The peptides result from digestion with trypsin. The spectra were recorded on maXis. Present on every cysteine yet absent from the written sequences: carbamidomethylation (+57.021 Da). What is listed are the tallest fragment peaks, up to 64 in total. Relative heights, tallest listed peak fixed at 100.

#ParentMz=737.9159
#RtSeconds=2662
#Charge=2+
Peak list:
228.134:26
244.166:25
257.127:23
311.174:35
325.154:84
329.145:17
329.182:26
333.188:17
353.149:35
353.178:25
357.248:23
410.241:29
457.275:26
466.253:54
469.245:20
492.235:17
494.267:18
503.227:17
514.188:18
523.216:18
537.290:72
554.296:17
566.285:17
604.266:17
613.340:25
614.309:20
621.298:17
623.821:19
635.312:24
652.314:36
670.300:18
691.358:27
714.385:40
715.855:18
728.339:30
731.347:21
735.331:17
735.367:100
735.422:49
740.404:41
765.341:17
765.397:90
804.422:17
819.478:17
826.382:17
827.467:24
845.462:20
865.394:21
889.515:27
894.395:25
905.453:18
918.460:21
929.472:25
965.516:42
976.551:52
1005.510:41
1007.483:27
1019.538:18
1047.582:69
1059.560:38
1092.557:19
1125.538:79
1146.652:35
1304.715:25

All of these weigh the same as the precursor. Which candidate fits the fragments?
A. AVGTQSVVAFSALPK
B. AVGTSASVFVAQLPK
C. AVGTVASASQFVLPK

The answer is C. Matches (b and y ions) = 6 for A, 6 for B and 9 for C.

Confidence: 0.99
Annotated peaks: y2 (244.17) | y3 (357.25) | y8 (889.52) | y9 (976.55) | y10 (1047.58) | y11 (1146.65) | y13 (1304.72) | b3 (228.13) | b4 (329.18) | b4-H2O (311.17) | b5-H2O (410.24)